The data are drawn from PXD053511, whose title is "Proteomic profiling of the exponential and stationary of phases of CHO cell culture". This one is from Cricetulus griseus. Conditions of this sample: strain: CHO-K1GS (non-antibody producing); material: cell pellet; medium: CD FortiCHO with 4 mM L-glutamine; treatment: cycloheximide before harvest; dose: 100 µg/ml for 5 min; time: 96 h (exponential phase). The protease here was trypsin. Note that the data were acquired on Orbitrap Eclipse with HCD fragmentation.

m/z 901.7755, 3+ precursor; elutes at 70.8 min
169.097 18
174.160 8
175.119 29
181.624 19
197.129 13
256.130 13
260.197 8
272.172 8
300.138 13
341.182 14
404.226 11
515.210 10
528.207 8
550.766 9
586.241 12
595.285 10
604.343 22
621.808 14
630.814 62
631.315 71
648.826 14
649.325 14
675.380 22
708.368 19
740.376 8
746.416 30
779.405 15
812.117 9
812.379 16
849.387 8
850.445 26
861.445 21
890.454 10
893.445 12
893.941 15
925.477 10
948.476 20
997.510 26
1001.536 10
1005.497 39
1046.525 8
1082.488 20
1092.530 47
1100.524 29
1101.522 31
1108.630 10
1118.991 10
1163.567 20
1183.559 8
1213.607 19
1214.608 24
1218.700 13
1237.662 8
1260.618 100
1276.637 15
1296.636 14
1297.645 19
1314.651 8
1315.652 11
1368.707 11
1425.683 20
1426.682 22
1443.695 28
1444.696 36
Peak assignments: y1 175.119, y3 404.226, y5 604.343, y6 675.380, y7 746.416, y8 861.445, y9 948.476, y10 1005.497, y11 1092.530, y12 1163.567, y13 1260.618, y13^2 630.814, b6 595.285, b7 708.368, b8 779.405, b9 850.445, b10 997.510, b11 1100.524, b11^2 550.766, b12 1213.607, b13 1314.651, b14 1443.695, y13-H2O^2 621.808, b13-H2O 1296.636, b13-H2O^2 648.826, b14-H2O 1425.683, internal-PA 169.097, internal-PAS 256.130, internal-PASGSD 515.210, y13^2 iso1 631.315, b13-H2O^2 iso1 649.325, b11 iso1 1101.522, b12 iso1 1214.608, b13-H2O iso1 1297.645, b13 iso1 1315.652, b14-H2O iso1 1426.682, b14 iso1 1444.696
Best candidate: LASGEHIAAFCLTEPASGSDAASIQTR (0.99)
Formula: C114H183N33O41S
Precursor error: +2.8 ppm
Intensity explained: 75%
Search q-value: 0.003
Precursor neutral mass: 2702.305 Da
Residues the ladder does not order: L1-H6, S23-I24, Q25-T26